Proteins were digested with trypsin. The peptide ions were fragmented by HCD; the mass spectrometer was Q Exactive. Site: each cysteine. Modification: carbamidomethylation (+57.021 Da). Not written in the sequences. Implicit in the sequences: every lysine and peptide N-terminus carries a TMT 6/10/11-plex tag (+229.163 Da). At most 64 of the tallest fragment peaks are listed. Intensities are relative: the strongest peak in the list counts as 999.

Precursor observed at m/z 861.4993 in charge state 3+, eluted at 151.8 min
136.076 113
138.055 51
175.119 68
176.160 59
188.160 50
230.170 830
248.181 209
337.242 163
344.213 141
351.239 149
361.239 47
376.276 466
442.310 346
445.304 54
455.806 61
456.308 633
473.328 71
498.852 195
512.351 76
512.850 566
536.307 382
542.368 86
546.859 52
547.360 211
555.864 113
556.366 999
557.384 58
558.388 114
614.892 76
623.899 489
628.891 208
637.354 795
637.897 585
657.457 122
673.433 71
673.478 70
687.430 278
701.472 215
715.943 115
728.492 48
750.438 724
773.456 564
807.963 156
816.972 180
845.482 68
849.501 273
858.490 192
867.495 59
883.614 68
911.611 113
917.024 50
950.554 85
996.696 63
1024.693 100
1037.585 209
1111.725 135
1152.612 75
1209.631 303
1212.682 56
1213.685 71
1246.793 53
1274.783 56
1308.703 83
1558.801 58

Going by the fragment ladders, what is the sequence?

Charge 3+ and m/z 861.4993 put the neutral mass of the precursor at 2581.476 Da.

Here is the y series, read from the C-terminus and starting from water plus a proton (19.018):
y1 376.276: +357.258 = K(+229.16)
y2 536.307: +160.031 = C(+57.02)
y3 637.354: +101.047 = T
y4 750.438: +113.084 = L/I
y5 849.501: +99.063 = V
y6 950.554: +101.053 = T
y7 1037.585: +87.031 = S
y8 1152.612: +115.027 = D
y9 1209.631: +57.019 = G
y10 1308.703: +99.072 = V
y12 1558.801: +250.098 = a gap that fits S + Y (order open)
Last y -> MH+ (whole peptide): 1023.68 = a gap of unknown composition

b fragments, read from the N-terminus, starting with one proton (1.007):
b1 344.213: +343.206 = N with the terminal +229.16
b2 701.472: +357.259 = K(+229.16)
b4 911.611: +210.139 = a gap that fits L/I + P (order open)
b5 1024.693: +113.082 = L/I
b6 1111.725: +87.032 = S
b7 1274.783: +163.058 = Y

Combined: NK[210.139]LSYVGDSTVLTCK. These steps give only the mass of each gap. Any L could be I.

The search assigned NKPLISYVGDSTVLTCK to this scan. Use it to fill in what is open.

210.139 = PL (calculated 210.137)
Total: 2581.476 Da calculated, 2581.476 Da from the precursor.

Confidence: 99%
What each peak is: 376.276 (y1+); 536.307 (y2+); 637.354 (y3+); 750.438 (y4+); 849.501 (y5+); 950.554 (y6+); 1037.585 (y7+); 1152.612 (y8+); 1209.631 (y9+); 1308.703 (y10+); 1558.801 (y12+); 344.213 (b1+); 701.472 (b2+); 351.239 (b2++); 911.611 (b4+); 456.308 (b4++); 1024.693 (b5+); 512.850 (b5++); 1111.725 (b6+); 556.366 (b6++); 1274.783 (b7+); 637.897 (b7++); 687.430 (b8++); 715.943 (b9++); 773.456 (b10++); 816.972 (b11++); 867.495 (b12++); 917.024 (b13++); 547.360 (b6-H2O++); 628.891 (b7-H2O++); 807.963 (b11-H2O++); 858.490 (b12-H2O++); 673.478 (a2+); 883.614 (a4+); 996.696 (a5+); 1246.793 (a7+); 136.076 (Y immonium); 230.170 (tag ion)